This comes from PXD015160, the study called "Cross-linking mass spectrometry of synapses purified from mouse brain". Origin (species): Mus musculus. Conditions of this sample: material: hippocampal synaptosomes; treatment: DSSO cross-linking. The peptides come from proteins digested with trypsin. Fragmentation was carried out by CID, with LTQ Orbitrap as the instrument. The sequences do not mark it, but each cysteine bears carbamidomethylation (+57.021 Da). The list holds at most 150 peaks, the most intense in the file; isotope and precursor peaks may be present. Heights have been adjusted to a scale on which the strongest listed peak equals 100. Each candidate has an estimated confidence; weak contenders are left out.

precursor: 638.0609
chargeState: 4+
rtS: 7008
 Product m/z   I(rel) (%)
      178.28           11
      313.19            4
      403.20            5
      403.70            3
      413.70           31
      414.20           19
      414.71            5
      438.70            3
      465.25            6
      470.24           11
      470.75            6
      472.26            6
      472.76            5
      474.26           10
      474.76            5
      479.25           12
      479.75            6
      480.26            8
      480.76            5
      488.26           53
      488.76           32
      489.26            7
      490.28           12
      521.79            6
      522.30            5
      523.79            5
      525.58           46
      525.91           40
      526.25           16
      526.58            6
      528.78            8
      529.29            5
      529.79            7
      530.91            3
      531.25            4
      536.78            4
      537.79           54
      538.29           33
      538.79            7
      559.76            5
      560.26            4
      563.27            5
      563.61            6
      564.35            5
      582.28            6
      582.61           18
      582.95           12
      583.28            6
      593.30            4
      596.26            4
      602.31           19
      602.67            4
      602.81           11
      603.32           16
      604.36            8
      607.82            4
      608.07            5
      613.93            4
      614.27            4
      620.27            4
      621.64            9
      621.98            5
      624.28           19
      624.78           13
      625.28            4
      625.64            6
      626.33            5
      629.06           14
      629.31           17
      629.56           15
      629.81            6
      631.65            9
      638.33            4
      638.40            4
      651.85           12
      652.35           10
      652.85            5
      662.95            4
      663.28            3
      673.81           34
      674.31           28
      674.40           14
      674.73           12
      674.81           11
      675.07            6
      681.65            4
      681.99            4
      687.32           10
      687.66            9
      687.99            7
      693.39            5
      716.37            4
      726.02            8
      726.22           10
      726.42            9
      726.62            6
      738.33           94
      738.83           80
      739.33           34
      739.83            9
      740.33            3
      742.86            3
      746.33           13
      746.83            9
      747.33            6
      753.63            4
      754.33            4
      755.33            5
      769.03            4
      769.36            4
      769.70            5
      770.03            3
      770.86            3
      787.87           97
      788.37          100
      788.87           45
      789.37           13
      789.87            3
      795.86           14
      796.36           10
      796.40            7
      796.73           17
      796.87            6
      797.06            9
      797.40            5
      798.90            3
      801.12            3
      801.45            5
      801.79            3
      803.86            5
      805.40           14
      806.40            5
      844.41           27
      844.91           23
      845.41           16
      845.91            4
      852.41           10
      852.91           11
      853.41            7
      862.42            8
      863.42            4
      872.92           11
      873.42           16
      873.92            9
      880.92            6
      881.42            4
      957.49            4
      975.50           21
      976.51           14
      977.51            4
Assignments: 438.70 is y7^2; 559.76 is y9^2; 624.28 is y10^2; 673.81 is y11^2; 738.33 is y12^2; 787.87 is y13^2; 525.58 is y13^3; 844.41 is y14^2; 563.27 is y14^3; 872.92 is y15^2; 582.28 is y15^3; 687.32 is y17^3; 490.28 is b4; 805.40 is b6; 403.20 is b6^2; 862.42 is b7; 975.50 is b8; 488.26 is b8^2; 537.79 is b9^2; 602.31 is b10^2; 651.85 is b11^2; 716.37 is b12^2; 957.49 is b8-18; 479.25 is b8-18^2; 528.78 is b9-18^2; 593.30 is b10-18^2; 403.70 is b6^2 isotope; 479.75 is b8-18^2 isotope; 488.76 is b8^2 isotope; 489.26 is b8^2 2nd isotope; 525.91 is y13^3 isotope; 526.25 is y13^3 2nd isotope; 526.58 is y13^3 3rd isotope; 529.29 is b9-18^2 isotope; 538.29 is b9^2 isotope; 538.79 is b9^2 2nd isotope; 560.26 is y9^2 isotope; 563.61 is y14^3 isotope; 602.81 is b10^2 isotope; 624.78 is y10^2 isotope; 625.28 is y10^2 2nd isotope; 652.35 is b11^2 isotope; 652.85 is b11^2 2nd isotope; 674.31 is y11^2 isotope; 674.81 is y11^2 2nd isotope; 687.66 is y17^3 isotope; 687.99 is y17^3 2nd isotope; 738.83 is y12^2 isotope; 739.33 is y12^2 2nd isotope; 739.83 is y12^2 3rd isotope; 788.37 is y13^2 isotope; 788.87 is y13^2 2nd isotope; 789.37 is y13^2 3rd isotope; 806.40 is b6 isotope; 844.91 is y14^2 isotope; 845.41 is y14^2 2nd isotope; 845.91 is y14^2 3rd isotope; 863.42 is b7 isotope; 873.42 is y15^2 isotope; 873.92 is y15^2 2nd isotope; 976.51 is b8 isotope; 977.51 is b8 2nd isotope
Match: GRLYPW[Dioxidation]GIVEVENQAHCDFVK, probability 0.90
Chemical formula: C114H169N31O34S
Error: -0.9 ppm
Matched intensity: 66%
Bond coverage: 9 of 20
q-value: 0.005
Residues the ladder does not order: G1-Y4, P5-W6, N13-Q14, A15-K21